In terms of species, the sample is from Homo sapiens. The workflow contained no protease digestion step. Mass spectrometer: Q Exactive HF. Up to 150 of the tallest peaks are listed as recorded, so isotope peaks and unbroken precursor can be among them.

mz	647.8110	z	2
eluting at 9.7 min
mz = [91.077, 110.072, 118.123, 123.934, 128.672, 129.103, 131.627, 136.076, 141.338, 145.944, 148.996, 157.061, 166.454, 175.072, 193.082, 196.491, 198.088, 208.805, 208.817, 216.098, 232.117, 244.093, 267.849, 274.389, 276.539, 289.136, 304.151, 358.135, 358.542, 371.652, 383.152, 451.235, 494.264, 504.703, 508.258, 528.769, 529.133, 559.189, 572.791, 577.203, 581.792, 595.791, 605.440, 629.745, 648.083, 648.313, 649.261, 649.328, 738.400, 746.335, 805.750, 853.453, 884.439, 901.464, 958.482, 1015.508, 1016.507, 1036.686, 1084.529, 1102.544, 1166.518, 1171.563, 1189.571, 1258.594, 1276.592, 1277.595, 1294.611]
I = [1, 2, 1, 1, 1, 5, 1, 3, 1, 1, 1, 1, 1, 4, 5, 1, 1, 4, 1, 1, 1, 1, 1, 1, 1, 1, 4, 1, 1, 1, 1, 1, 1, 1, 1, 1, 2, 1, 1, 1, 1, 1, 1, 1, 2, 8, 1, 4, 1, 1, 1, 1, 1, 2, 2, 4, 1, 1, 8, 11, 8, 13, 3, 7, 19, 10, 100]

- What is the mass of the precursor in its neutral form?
  Applying (m/z − 1.00728) × 2 yields 1293.607 Da.

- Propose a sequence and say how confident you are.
  KPRNQGGYGGSSS [99%]

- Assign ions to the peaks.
  - y(2)+, 193.082
- y(12)+, 1166.518
- b(7)+, 738.400
- b(8)+, 901.464
- b(8)++, 451.235
- b(9)+, 958.482
- b(10)+, 1015.508
- b(10)++, 508.258
- b(11)+, 1102.544
- b(12)+, 1189.571
- y(2)-H2O+, 175.072
- b(8)-NH3+, 884.439
- b(11)-H2O+, 1084.529
- b(12)-H2O+, 1171.563
- precursor+, 1294.611
- immonium Y, 136.076
- b(10)+ iso1, 1016.507